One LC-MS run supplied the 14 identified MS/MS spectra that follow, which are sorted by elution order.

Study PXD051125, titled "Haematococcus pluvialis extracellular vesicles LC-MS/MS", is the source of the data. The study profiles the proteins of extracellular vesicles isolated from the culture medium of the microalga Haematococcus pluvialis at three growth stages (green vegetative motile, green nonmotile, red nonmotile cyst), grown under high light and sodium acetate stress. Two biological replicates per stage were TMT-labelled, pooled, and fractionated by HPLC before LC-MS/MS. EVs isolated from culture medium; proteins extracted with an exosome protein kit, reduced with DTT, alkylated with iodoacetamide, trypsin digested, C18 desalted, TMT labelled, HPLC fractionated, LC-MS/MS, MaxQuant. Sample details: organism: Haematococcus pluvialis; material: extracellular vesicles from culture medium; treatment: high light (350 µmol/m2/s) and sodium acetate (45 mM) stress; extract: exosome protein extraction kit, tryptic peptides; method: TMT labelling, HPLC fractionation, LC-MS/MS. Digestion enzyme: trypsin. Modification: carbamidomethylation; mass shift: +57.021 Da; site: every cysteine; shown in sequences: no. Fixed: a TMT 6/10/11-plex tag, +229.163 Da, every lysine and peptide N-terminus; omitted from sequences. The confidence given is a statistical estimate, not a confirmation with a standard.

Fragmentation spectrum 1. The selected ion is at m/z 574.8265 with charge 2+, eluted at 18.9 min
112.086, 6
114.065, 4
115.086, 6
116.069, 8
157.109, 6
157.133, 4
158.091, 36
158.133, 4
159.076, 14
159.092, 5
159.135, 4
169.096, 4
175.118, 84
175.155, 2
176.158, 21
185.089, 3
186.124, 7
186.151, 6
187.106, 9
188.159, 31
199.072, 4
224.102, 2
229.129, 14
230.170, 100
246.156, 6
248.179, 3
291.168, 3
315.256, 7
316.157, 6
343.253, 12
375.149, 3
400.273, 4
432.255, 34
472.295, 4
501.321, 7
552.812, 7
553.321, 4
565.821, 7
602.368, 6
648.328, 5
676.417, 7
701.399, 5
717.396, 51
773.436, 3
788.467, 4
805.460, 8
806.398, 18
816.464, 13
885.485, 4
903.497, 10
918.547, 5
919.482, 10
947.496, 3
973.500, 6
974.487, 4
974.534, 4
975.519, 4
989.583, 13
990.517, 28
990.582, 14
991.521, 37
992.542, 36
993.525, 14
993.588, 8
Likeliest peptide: LGTTDVSAR
Est. probability: 99%
Modified residues: only the fixed ones
Precursor error: -1.3 ppm
Explained peaks:
y1	175.118
y2	246.156
y4	432.255
y6	648.328
y8	806.398
b1	343.253
b2	400.273
b3	501.321
b4	602.368
b5	717.396
b6	816.464
b7	903.497
b8	974.534
y1-H2O	157.109
y1-NH3	158.091
y2-NH3	229.129
y3-NH3	316.157
b7-H2O	885.485
a1	315.256
a6	788.467
prec-H2O^2	565.821
int(GT)	159.076
int(VS-H2O)	169.096
int(VS)	187.106
int(GTTD)	375.149
Imm-R-NH3	112.086
cleaved tag	230.170
y1-NH3+i	159.092

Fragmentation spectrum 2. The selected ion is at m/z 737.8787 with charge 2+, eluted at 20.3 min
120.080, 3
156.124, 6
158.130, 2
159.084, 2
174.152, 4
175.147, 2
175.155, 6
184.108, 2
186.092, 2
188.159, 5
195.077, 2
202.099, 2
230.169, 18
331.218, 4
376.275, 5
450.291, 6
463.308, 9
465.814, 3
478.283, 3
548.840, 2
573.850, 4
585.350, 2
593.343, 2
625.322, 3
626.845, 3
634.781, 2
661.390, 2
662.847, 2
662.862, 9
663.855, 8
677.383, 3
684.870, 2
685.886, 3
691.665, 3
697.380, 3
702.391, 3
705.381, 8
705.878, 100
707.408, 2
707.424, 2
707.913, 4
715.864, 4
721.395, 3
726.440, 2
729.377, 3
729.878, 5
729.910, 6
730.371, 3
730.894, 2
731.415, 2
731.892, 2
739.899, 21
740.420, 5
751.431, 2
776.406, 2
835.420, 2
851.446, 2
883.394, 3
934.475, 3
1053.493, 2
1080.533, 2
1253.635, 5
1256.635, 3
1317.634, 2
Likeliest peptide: TFM[Oxidation]EEESK
Est. probability: 90%
Modified residues: oxidation on M3
Precursor error: +0.1 ppm
Explained peaks:
y1	376.275
y2	463.308
y4	721.395
b1	331.218
b2	478.283
b3	625.322
b5	883.394
a2	450.291
prec-CH4SO^2	705.878
prec-NH3^2	729.377
Imm-F	120.080
cleaved tag	230.169
prec-NH3^2+i	729.878

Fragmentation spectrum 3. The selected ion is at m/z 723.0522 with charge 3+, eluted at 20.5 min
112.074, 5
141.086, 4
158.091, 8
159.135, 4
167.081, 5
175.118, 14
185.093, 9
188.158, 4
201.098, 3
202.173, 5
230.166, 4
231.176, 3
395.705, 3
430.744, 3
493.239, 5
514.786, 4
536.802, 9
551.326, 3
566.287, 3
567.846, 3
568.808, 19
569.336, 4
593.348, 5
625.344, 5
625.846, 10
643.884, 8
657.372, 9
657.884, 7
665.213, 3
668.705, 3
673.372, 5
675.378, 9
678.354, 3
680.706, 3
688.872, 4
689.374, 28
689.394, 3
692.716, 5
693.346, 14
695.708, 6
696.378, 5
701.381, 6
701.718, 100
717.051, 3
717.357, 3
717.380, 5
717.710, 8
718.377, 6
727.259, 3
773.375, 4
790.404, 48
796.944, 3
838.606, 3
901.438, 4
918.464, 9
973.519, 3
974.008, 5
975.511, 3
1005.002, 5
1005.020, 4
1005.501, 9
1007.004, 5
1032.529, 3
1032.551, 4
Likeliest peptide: KGEM[Oxidation]TDLQPSLGSSSR
Est. probability: 90%
Modified residues: oxidation on M4
Precursor error: -0.4 ppm
Explained peaks:
y1	175.118
y5	493.239
y7	693.346
y8	790.404
y8^2	395.705
y9	918.464
b6^2	568.808
b7^2	625.344
b8^2	689.374
y1-NH3	158.091
y8-NH3	773.375
y9-NH3	901.438
prec-CH4SO^3	701.718
prec-H2O^3	717.051
prec-NH3^3	717.380
prec-NH3^3+i	717.710

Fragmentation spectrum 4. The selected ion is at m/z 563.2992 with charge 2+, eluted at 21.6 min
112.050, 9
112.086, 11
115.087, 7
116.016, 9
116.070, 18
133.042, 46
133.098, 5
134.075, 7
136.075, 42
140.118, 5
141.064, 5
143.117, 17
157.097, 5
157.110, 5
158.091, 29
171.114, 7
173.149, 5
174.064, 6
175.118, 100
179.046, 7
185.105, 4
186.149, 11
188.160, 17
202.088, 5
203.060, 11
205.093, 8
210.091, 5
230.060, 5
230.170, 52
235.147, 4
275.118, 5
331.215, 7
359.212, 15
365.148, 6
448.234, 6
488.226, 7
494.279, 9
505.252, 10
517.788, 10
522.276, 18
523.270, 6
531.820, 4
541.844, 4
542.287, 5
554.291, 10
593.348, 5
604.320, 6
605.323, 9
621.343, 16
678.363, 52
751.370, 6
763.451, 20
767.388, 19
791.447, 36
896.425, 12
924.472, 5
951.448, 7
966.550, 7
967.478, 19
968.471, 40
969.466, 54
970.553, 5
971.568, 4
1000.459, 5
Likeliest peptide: EYVGICR
Est. probability: 98%
Modified residues: only the fixed ones
Precursor error: -1.1 ppm
Explained peaks:
y1	175.118
y3	448.234
y4	505.252
y5	604.320
y6	767.388
b1	359.212
b2	522.276
b3	621.343
b4	678.363
b5	791.447
y1-NH3	158.091
y4-NH3	488.226
a1	331.215
a2	494.279
a3	593.348
a5	763.451
prec-H2O^2	554.291
int(GI-CO)	143.117
int(VG)	157.097
int(GI)	171.114
Imm-R-NH3	112.086
Imm-C(cam)	133.042
Imm-Y	136.075
cleaved tag	230.170

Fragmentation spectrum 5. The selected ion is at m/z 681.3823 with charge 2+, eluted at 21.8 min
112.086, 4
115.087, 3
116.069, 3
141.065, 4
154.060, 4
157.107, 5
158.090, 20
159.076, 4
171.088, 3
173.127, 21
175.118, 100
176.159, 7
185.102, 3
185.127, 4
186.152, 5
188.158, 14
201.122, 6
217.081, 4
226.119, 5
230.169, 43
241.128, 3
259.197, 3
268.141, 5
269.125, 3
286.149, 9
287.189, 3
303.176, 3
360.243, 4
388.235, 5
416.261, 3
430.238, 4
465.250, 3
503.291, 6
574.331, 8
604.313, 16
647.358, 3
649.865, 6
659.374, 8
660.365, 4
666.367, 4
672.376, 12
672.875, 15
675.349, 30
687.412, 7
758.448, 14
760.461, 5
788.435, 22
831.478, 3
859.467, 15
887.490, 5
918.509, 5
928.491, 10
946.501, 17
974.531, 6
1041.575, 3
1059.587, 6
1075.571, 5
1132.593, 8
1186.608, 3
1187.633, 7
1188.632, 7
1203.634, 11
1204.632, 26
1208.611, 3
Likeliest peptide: GTSEAIASIQR
Est. probability: 99%
Modified residues: only the fixed ones
Precursor error: -0.9 ppm
Explained peaks:
y1	175.118
y2	303.176
y3	416.261
y4	503.291
y5	574.331
y6	687.412
y7	758.448
y8	887.490
y9	974.531
y10	1075.571
b1	287.189
b2	388.235
b4	604.313
b5	675.349
b6	788.435
b7	859.467
b8	946.501
b9	1059.587
b10	1187.633
y1-H2O	157.107
y1-NH3	158.090
y2-NH3	286.149
b8-H2O	928.491
b9-H2O	1041.575
a1	259.197
a2	360.243
a5	647.358
a7	831.478
a8	918.509
prec-H2O^2	672.376
prec-NH3^2	672.875
int(AS-H2O)	141.065
int(AS)	159.076
int(SI-CO)	173.127
int(AI)	185.127
int(SI)	201.122
int(SE)	217.081
Imm-R-NH3	112.086
cleaved tag	230.169
b10+i	1188.632

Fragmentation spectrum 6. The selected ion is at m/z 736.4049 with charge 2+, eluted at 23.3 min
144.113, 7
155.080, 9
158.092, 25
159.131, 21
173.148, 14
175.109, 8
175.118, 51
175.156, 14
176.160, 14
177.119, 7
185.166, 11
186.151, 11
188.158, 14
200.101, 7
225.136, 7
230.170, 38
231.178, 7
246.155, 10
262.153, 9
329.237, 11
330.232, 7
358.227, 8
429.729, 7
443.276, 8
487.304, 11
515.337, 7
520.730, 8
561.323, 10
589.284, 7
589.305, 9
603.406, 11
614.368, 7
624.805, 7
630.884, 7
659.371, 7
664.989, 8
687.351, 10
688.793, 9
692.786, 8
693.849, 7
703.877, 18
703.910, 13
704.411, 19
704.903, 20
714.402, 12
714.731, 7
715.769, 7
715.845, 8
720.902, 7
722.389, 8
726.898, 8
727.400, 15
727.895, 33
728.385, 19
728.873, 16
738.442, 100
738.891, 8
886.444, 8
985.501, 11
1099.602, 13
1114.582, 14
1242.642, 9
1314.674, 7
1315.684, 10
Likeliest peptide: QSGSPAEVLQAR
Est. probability: 99%
Modified residues: only the fixed ones
Precursor error: -2.8 ppm
Explained peaks:
y1	175.118
y2	246.155
y11	1114.582
b1	358.227
b7	886.444
y1-NH3	158.092
a1	330.232
prec-H2O^2	727.400
prec-NH3^2	727.895
cleaved tag	230.170

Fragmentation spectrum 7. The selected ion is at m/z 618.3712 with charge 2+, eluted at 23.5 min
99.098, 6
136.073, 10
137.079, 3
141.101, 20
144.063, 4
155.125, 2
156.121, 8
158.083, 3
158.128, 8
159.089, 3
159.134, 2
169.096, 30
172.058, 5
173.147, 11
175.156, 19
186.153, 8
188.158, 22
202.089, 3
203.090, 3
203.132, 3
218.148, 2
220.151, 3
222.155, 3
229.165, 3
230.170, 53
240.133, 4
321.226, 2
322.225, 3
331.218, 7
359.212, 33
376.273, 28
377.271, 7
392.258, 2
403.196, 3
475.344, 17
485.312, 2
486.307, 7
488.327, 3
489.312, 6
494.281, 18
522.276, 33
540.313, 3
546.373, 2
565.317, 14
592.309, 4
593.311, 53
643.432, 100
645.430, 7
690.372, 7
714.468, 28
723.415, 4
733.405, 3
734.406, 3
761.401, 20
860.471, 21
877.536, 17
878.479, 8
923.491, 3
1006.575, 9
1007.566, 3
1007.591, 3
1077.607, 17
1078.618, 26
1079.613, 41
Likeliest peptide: EYAPAVK
Est. probability: 99%
Modified residues: only the fixed ones
Precursor error: -3.9 ppm
Explained peaks:
y1	376.273
y2	475.344
y3	546.373
y4	643.432
y4^2	322.225
y5	714.468
y6	877.536
b1	359.212
b2	522.276
b3	593.311
b4	690.372
b5	761.401
b6	860.471
a1	331.218
a2	494.281
a3	565.317
a5	733.405
int(AP-CO)	141.101
int(AP)	169.096
int(APA)	240.133
int(YAPA)	403.196
Imm-Y	136.073
cleaved tag	230.170

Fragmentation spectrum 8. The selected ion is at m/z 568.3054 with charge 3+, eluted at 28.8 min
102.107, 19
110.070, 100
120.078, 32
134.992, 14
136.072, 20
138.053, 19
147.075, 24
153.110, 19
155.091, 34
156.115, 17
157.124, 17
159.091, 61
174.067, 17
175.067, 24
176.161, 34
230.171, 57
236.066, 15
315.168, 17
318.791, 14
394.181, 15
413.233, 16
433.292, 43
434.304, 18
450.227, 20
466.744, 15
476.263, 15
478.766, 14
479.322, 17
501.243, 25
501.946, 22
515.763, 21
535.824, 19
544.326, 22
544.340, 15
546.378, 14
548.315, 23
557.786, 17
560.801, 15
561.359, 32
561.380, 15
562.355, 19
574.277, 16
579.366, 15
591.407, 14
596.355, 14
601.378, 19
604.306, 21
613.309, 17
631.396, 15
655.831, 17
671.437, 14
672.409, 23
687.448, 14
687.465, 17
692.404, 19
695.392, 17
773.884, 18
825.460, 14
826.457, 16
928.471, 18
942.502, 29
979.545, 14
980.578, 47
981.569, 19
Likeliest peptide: VM[Oxidation]IWDDHQGK
Est. probability: 90%
Modified residues: oxidation on M2
Precursor error: +1.7 ppm
Explained peaks:
y2	433.292
y3	561.359
y6	928.471
y7^2	557.786
y3-NH3	544.326
Imm-H	110.070
Imm-W	159.091
cleaved tag	230.171

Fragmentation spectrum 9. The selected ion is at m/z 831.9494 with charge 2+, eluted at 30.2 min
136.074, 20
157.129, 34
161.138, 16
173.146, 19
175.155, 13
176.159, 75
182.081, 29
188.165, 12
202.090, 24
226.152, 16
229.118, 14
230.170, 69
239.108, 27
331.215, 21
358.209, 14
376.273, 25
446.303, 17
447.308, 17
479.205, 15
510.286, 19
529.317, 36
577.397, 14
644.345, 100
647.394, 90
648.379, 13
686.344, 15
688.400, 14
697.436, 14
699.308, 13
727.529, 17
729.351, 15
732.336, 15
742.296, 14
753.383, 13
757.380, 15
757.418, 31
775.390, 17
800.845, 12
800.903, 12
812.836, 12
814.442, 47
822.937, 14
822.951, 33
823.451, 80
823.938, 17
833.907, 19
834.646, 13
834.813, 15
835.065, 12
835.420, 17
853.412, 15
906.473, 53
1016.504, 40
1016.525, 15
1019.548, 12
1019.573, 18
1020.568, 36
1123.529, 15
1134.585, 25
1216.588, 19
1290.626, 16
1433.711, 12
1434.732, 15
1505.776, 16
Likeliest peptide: EGLDLGSDAEAK
Est. probability: 99%
Modified residues: only the fixed ones
Precursor error: -2.1 ppm
Explained peaks:
y1	376.273
y2	447.308
y4	647.394
y7	906.473
y8	1019.548
y8^2	510.286
y9	1134.585
b3	529.317
b4	644.345
b5	757.418
b6	814.442
b8	1016.504
b10	1216.588
a1	331.215
prec-H2O^2	822.951
prec-NH3^2	823.451
int(LD)	229.118
cleaved tag	230.170

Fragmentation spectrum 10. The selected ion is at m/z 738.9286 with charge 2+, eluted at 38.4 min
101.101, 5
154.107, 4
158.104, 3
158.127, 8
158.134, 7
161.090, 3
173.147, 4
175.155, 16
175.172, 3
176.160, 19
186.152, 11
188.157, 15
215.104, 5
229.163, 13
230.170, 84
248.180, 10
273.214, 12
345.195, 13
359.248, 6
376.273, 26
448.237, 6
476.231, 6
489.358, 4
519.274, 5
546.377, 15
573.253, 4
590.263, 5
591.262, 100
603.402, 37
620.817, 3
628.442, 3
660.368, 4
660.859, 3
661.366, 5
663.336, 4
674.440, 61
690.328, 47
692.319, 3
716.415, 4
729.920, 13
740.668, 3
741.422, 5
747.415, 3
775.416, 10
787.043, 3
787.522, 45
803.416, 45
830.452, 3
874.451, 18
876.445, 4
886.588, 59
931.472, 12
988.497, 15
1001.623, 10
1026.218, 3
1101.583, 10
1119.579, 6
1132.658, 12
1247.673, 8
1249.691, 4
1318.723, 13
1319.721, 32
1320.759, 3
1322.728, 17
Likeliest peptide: DMDVIAGGIK
Est. probability: 99%
Modified residues: only the fixed ones
Precursor error: +0.2 ppm
Explained peaks:
y1	376.273
y2	489.358
y3	546.377
y4	603.402
y5	674.440
y6	787.522
y7	886.588
y8	1001.623
y9	1132.658
b1	345.195
b2	476.231
b3	591.262
b4	690.328
b5	803.416
b6	874.451
b7	931.472
b8	988.497
b9	1101.583
y1-NH3	359.248
b3-H2O	573.253
a2	448.237
a5	775.416
prec-H2O^2	729.920
int(DV)	215.104
cleaved tag	230.170

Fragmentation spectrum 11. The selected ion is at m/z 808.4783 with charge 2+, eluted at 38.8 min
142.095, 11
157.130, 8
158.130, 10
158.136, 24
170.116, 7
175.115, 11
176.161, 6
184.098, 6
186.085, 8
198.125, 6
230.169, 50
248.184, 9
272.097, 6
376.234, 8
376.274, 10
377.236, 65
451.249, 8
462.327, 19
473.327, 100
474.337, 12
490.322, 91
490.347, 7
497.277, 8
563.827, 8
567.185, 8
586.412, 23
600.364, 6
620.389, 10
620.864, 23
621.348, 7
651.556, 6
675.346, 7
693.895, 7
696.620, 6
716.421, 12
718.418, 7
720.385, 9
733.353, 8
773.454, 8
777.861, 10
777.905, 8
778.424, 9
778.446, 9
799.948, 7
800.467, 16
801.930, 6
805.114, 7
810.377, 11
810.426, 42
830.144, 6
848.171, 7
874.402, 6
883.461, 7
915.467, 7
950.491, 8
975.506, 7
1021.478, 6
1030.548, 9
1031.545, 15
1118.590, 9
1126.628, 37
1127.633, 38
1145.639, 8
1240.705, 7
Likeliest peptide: FIPEGQEIPK
Est. probability: 99%
Modified residues: only the fixed ones
Precursor error: +2.1 ppm
Explained peaks:
y1	376.274
y2	473.327
y3	586.412
y8	1126.628
y8^2	563.827
b1	377.236
b2	490.322
b4	716.421
b5	773.454
b7	1030.548
a2	462.327
prec-NH3^2	799.948
int(GQ)	186.085
cleaved tag	230.169
y8+i	1127.633

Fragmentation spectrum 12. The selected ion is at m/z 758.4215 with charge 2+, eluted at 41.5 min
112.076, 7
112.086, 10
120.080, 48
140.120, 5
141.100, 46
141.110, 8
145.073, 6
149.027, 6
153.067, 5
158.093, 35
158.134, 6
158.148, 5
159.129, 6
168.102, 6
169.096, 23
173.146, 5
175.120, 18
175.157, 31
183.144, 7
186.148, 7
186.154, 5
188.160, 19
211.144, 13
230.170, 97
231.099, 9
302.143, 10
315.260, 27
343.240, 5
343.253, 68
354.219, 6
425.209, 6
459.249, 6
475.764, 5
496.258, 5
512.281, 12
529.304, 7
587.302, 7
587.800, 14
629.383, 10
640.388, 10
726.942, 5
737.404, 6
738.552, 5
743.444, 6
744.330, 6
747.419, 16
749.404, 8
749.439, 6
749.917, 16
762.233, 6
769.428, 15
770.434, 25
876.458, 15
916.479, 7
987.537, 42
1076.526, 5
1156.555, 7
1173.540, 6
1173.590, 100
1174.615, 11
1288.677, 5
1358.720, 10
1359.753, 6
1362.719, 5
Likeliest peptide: LPAEEFAPLGSR
Est. probability: 99%
Modified residues: only the fixed ones
Precursor error: -0.7 ppm
Explained peaks:
y1	175.120
y5	529.304
y7	747.419
y8	876.458
y10	1076.526
y11	1173.590
y11^2	587.302
b1	343.253
b4	640.388
b5	769.428
b7	987.537
y1-NH3	158.093
y3-NH3	302.143
y5-NH3	512.281
y11-NH3	1156.555
a1	315.260
prec-H2O^2	749.404
prec-NH3^2	749.917
int(PA)	169.096
int(PL)	211.144
Imm-R-NH3	112.086
Imm-F	120.080
cleaved tag	230.170

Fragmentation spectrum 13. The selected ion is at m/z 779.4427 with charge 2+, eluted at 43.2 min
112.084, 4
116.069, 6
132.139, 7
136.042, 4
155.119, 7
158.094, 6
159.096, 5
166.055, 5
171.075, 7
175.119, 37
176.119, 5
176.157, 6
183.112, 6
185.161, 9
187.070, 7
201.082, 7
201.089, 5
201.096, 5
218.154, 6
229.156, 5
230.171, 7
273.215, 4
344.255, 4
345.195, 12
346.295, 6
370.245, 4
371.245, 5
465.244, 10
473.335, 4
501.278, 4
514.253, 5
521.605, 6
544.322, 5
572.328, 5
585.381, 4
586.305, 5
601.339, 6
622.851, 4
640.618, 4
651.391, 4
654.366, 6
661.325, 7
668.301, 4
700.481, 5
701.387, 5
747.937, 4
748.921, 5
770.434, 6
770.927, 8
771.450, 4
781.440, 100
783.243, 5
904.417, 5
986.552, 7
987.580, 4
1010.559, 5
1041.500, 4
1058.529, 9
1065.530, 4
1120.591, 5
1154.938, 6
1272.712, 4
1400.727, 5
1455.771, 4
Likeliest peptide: DNLAGSAAELVLR
Est. probability: 90%
Modified residues: only the fixed ones
Precursor error: -1.1 ppm
Explained peaks:
y1	175.119
y10	986.552
b1	345.195
b3	572.328
b9	1058.529
y1-NH3	158.094
y3-NH3	370.245
b9-NH3	1041.500
a3	544.322
prec-H2O^2	770.434
prec-NH3^2	770.927
cleaved tag	230.171

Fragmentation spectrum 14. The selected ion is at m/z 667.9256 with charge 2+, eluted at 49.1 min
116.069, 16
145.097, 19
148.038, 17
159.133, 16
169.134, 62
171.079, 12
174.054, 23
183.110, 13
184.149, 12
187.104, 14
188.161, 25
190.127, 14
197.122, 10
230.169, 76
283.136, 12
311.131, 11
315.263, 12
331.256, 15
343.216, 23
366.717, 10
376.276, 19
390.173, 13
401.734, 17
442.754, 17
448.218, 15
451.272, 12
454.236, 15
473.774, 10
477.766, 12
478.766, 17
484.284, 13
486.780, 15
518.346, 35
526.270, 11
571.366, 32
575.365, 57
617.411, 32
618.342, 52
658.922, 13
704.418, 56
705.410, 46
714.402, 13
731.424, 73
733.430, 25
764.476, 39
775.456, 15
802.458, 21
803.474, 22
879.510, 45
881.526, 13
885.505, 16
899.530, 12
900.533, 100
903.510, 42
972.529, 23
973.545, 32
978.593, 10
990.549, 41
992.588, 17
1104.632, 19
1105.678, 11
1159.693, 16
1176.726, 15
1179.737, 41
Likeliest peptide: LIDFGIAK
Est. probability: 90%
Modified residues: only the fixed ones
Precursor error: -0.7 ppm
Explained peaks:
y1	376.276
y4	617.411
y5	764.476
y6	879.510
y7	992.588
b3	571.366
b5	775.456
a1	315.263
prec-H2O^2	658.922
cleaved tag	230.169